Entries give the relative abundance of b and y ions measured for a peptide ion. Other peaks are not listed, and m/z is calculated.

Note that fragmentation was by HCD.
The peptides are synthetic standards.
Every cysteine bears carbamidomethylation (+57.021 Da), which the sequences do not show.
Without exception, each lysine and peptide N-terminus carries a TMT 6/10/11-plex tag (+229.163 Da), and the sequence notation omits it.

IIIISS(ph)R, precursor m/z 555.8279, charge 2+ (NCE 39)
175.119 23 y1
343.254 64 b1
456.338 70 b2
569.422 100 b3
682.506 40 b4
769.539 3 b5

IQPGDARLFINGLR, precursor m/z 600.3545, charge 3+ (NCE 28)
175.119 3 y1
343.254 2 b1
471.313 3 b2
484.280 2 b7^2
530.325 100 y9^2
728.905 1 y13^2
740.414 19 b5
812.972 2 b13^2

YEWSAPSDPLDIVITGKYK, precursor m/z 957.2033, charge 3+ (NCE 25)
376.276 24 y1
393.234 17 b1
448.802 2 y3^2
477.313 14 y4^2
522.276 37 b2
527.837 26 y5^2
539.339 22 y2
584.379 27 y6^2
633.913 20 y7^2
690.455 42 y8^2
708.355 22 b3
747.968 12 y9^2
795.387 35 b4
853.037 97 y11^2
866.425 100 b5
896.597 8 y3
910.550 5 y12^2
953.618 39 y4
954.066 2 y13^2

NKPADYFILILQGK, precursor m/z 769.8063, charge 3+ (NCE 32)
281.182 2 y3^2
337.724 2 y4^2
351.239 2 b2^2
376.276 6 y1
433.297 32 y2
435.284 1 b4^2
492.798 31 b5^2
561.356 35 y3
574.329 11 b6^2
647.863 46 b7^2
674.440 40 y4
701.471 2 b2
704.405 74 b8^2
760.948 100 b9^2
787.524 21 y5
803.974 2 y12^2
817.490 38 b10^2
874.032 10 b11^2
900.608 15 y6
938.061 5 b12^2
966.572 1 b13^2
984.588 2 b5
1013.692 4 y7
1147.651 1 b6
1160.760 1 y8
1294.720 3 b7
1323.824 3 y9
1407.804 3 b8
1520.888 3 b9
1633.972 1 b10

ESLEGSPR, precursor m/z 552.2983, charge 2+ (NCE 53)
175.119 64 y1
272.172 40 y2
359.213 66 b1
416.225 49 y4
446.245 100 b2
545.268 6 y5
559.329 51 b3
658.352 4 y6
688.371 31 b4
745.384 36 y7
832.425 3 b6

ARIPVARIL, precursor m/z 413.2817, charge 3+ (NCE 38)
132.102 9 y1
229.158 100 b2^2
245.186 4 y2
285.700 6 b3^2
286.200 2 y5^2
301.207 12 b1
334.226 4 b4^2
334.726 10 y6^2
383.760 13 b5^2
401.287 2 y3
419.279 11 b6^2
457.308 3 b2
472.324 17 y4
571.393 12 y5
668.445 25 y6
781.529 3 y7

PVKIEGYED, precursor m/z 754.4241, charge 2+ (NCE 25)
263.087 2 y2
426.291 10 b2
448.820 16 b4^2
513.342 79 b5^2
541.852 15 b6^2
612.215 3 y5
623.384 43 b7^2
687.905 100 b8^2
783.549 3 b3
896.633 2 b4
1082.557 4 y7

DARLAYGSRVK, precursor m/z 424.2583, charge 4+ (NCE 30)
286.671 4 b3^2
345.197 32 b1
376.276 5 y1
388.253 3 y5^2
407.230 5 b9^3
450.612 100 y10^3
469.785 5 y6^2
475.344 2 y2
488.774 1 b7^2
505.303 4 y7^2
532.290 1 b8^2
561.845 3 y8^2

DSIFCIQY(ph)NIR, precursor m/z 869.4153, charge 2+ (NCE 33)
175.119 75 y1
288.203 15 y2
345.197 100 b1
402.246 10 y3
432.229 54 b2
545.313 63 b3
645.276 13 y4
692.382 50 b4
773.334 18 y5
852.412 56 b5
886.418 24 y6
965.496 32 b6
1046.449 26 y7
1093.555 22 b7
1193.517 44 y8
1306.601 12 y9
1336.585 5 b8
1393.633 38 y10
1450.628 12 b9
1563.712 15 b10

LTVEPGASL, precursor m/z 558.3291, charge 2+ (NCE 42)
132.102 29 y1
219.134 40 y2
343.254 26 b1
444.245 6 y5
444.302 57 b2
543.370 47 b3
672.413 100 b4
769.466 6 b5
826.487 30 b6
897.524 4 b7